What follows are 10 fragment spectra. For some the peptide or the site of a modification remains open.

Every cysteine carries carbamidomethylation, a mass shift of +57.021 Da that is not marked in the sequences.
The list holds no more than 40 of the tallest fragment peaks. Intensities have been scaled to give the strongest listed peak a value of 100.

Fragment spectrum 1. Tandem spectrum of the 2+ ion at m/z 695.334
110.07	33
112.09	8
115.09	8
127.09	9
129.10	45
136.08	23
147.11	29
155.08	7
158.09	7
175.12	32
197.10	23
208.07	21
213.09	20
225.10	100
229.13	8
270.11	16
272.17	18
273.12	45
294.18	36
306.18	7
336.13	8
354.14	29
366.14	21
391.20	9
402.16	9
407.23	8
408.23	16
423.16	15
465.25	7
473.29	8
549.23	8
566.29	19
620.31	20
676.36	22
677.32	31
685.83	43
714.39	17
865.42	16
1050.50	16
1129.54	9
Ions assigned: 175.12 is y1, 473.29 is y4, 865.42 is y8, 1050.50 is y10, 155.08 is b2, 158.09 is y1-17, 127.09 is a2, 112.09 is immonium R-17, 136.08 is immonium Y
Potential peptides:
1) GPGQGQGYGDQGIR (confidence 0.70)
2) other (confidence 0.30)
Precursor neutral mass: 1388.653 Da

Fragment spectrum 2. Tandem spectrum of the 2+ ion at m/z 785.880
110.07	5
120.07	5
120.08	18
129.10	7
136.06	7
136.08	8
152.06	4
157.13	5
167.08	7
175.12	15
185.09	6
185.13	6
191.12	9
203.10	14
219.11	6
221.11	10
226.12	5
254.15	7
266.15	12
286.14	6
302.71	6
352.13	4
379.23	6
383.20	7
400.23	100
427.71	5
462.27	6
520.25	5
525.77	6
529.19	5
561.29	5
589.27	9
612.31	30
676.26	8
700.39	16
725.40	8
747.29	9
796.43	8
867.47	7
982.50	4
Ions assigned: none
Potential peptides: unknown
Precursor neutral mass: 1569.745 Da

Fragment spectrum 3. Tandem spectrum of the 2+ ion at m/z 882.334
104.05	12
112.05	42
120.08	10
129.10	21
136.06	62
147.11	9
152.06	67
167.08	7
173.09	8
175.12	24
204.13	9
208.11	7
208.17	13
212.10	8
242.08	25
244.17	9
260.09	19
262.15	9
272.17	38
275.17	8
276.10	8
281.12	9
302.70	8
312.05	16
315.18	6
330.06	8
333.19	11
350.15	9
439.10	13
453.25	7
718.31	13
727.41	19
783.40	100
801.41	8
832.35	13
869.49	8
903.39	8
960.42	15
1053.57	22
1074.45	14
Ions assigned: none
Potential peptides: no confident match
Precursor neutral mass: 1762.653 Da

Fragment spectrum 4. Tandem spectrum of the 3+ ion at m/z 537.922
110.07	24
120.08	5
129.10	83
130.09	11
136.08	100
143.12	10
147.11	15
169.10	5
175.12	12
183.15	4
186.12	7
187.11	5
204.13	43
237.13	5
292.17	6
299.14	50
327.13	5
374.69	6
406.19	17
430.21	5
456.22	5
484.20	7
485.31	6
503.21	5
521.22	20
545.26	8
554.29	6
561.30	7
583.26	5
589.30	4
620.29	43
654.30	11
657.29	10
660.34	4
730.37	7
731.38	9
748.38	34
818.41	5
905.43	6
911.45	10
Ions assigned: 147.11 is y1, 561.30 is y6, 484.20 is b4, 583.26 is b5, 654.30 is b6, 129.10 is y1-18, 130.09 is y1-17, 110.07 is immonium H
Potential peptides:
1) SQMHVAPANDGTGAQK (confidence 0.90)
Protein: Peroxisomal membrane protein Pmp47 (NCU03556, Q1K4W3)
Residues: 251-266
Precursor neutral mass: 1610.744 Da

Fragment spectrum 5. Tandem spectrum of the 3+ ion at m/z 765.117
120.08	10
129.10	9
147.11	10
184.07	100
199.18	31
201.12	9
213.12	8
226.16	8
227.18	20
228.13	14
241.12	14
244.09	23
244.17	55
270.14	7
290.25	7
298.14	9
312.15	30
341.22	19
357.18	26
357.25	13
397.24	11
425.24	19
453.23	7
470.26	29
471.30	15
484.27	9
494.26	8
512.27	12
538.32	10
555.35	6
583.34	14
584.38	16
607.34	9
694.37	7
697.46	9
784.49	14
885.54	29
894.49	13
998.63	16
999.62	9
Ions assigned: none
Potential peptides: no peptide assigned
Precursor neutral mass: 2292.329 Da

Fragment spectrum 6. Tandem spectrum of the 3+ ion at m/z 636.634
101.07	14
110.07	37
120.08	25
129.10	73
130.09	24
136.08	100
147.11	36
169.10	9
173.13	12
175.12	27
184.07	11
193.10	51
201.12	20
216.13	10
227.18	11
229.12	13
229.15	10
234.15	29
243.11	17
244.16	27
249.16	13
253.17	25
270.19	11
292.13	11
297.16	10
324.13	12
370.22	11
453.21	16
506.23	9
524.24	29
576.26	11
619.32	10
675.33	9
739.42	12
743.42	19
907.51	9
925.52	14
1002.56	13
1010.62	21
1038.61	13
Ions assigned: 147.11 is y1, 576.26 is y5, 675.33 is y6, 129.10 is y1-18, 130.09 is y1-17, 193.10 is a2, 101.07 is immonium Q, 110.07 is immonium H, 136.08 is immonium Y
Potential peptides:
1) GYNSIYQQAAHVADQDK (confidence 0.60)
2) other (confidence 0.40)
Precursor neutral mass: 1906.880 Da

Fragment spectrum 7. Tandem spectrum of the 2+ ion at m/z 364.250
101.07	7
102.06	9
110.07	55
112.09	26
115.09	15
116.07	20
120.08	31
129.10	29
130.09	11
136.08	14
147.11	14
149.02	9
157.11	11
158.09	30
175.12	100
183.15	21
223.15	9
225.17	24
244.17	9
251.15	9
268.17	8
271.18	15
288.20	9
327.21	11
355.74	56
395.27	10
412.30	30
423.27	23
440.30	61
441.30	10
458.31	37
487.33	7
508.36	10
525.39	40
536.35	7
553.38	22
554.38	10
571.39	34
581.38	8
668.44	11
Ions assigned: none
Potential peptides: unknown
Precursor neutral mass: 726.485 Da

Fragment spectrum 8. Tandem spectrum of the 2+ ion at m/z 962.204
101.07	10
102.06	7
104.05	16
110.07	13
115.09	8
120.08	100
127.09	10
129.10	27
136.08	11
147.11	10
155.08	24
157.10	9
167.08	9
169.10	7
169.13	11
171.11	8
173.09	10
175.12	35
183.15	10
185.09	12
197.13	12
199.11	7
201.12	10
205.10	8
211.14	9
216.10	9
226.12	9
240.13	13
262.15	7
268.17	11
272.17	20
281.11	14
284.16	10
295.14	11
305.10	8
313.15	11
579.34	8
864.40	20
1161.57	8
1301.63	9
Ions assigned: none
Potential peptides: none found
Precursor neutral mass: 1922.393 Da

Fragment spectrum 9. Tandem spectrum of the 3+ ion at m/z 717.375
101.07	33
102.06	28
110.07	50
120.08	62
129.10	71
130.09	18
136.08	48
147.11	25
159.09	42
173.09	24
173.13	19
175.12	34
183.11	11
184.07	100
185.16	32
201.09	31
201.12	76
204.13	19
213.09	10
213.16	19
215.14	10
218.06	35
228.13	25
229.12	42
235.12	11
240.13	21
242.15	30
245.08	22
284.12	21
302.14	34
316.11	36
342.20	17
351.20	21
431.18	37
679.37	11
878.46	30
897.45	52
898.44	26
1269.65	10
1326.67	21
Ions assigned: none
Potential peptides: unassigned
Precursor neutral mass: 2149.103 Da

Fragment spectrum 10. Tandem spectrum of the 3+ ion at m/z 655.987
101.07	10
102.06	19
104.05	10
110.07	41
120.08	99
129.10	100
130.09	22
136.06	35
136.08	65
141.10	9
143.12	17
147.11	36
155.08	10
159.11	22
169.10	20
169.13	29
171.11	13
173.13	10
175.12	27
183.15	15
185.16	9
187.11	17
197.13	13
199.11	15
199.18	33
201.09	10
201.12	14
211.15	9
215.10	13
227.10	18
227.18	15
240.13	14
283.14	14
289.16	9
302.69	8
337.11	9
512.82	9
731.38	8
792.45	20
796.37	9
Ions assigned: none
Potential peptides: none found
Precursor neutral mass: 1964.939 Da

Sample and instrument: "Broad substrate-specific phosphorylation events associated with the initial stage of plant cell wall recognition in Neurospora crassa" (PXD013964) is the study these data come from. Taxon: Neurospora crassa. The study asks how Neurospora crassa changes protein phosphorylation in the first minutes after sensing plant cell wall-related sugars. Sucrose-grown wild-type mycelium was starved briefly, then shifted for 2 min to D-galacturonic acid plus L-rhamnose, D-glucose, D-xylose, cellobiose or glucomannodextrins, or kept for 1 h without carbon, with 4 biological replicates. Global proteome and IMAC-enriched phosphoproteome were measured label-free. The enzyme used for digestion was trypsin. Tandem mass spectra were obtained on Q Exactive.